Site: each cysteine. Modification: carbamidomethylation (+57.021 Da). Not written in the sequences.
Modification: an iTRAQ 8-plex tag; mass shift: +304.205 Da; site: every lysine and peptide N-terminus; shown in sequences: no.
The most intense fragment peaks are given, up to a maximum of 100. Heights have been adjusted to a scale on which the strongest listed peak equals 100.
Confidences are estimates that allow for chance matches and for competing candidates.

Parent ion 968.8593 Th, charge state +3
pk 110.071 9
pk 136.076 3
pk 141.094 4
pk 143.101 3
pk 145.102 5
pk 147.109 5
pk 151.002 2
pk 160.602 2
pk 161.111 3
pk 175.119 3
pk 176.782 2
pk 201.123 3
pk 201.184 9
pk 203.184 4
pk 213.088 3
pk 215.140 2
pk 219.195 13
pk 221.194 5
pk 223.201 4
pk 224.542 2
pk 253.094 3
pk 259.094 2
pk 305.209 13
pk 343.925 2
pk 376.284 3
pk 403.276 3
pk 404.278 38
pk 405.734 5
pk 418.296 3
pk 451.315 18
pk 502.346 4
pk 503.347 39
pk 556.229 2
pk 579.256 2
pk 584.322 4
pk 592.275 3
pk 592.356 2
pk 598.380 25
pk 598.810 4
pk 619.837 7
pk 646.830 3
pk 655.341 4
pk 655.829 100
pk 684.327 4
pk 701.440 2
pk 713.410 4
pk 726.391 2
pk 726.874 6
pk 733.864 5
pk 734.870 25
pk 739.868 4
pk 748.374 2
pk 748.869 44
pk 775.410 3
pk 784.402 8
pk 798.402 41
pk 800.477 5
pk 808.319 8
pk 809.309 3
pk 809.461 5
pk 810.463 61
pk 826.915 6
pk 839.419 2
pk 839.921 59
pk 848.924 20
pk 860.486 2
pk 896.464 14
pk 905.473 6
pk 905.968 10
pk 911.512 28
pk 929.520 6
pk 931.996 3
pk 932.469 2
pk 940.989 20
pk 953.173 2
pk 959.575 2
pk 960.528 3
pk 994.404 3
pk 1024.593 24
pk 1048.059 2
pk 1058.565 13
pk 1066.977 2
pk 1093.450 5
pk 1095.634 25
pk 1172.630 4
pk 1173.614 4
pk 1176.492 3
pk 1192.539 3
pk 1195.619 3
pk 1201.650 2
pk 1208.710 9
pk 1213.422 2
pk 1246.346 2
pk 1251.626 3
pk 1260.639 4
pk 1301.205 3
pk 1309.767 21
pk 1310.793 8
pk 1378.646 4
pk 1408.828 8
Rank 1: VVPAEEEHDWVTLALTPDFK
Match confidence: secure, 99%
PTMs: only the fixed ones
Chemical formula: C120[13C]14H206N30[15N]2O39
Calculated monoisotopic mass: 2903.5530 Da
Precursor mass error: +1.0 ppm
Backbone bonds with an ion: 17 of 19
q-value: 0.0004
Protein: isoleucine--tRNA ligase (PTTT1_LOCUS22731, A0A8J9X4S7)
Residues: 876-895
Residues the ladder does not order: P3-E5
Peak labels: 451.315 y1 +K, 598.380 y2 +F, 713.410 y3 +D, 810.463 y4 +P, 405.734 y4²⁺, 911.512 y5 +T, 1024.593 y6 +L, 1095.634 y7 +A, 1208.710 y8 +L, 1309.767 y9 +T, 1408.828 y10 +V, 404.278 b1 +V, 503.347 b2 +V, 800.477 b5 +PAE, 929.520 b6 +E, 1058.565 b7 +E, 1195.619 b8 +H, 655.829 b9²⁺ +D, 748.869 b10²⁺ +W, 798.402 b11²⁺ +V, 848.924 b12²⁺ +T, 905.473 b13²⁺ +L, 940.989 b14²⁺ +A, 1048.059 b16²⁺ +LT, 646.830 b9-H2O²⁺, 739.868 b10-H2O²⁺, 839.921 b12-H2O²⁺, 896.464 b13-H2O²⁺, 376.284 a1, 201.123 internal-VT, 213.088 internal-PD, 215.140 internal-TL, 253.094 internal-HD, 110.071 H immonium, 305.209 tag ion, 905.968 b13²⁺ isotope

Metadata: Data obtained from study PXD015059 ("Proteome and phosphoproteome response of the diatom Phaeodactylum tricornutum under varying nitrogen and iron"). The sample derives from Phaeodactylum tricornutum. Sample conditions: material: cells. Protein digestion was performed with trypsin. The mass spectrometer was LTQ Orbitrap Velos.